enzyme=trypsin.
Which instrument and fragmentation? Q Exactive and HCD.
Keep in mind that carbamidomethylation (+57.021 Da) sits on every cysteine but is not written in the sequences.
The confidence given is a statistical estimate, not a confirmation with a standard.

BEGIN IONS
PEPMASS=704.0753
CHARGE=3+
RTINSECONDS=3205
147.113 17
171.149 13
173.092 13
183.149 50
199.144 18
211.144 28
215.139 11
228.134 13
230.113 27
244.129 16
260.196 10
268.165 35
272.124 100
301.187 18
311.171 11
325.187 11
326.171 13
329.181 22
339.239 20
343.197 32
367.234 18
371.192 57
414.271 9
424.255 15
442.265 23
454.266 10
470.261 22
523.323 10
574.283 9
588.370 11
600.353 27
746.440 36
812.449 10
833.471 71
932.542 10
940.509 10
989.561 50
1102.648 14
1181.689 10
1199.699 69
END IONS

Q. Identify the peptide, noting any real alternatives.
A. GDVVVLTAGVPLGVSGTTNLIK
ID confidence: very high, 99%
Lower-ranked matches: none

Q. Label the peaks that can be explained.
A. 147.113 y1; 260.196 y2; 588.370 y5; 746.440 y7; 833.471 y8; 932.542 y9; 989.561 y10; 1102.648 y11; 1199.699 y12; 600.353 y12++; 272.124 b3; 371.192 b4; 470.261 b5; 812.449 b9; 1181.689 y12-H2O; 244.129 a3; 343.197 a4; 442.265 a5; 171.149 int(VV-CO); 173.092 int(TA); 183.149 int(PL-CO); 199.144 int(VV); 211.144 int(PL); 215.139 int(LT); 228.134 int(NL); 230.113 int(TAG); 268.165 int(PLG); 311.171 int(TNL-H2O); 325.187 int(AGVP); 329.181 int(TNL); 367.234 int(GVPL); 454.266 int(PLGVS)

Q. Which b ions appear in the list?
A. b3, b4, b5 and b9.

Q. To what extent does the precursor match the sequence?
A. m/z (calc) = 704.0754; error = -0.2 ppm.

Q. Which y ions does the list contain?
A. y1, y2, y5, y7, y8, y9, y10, y11 and y12.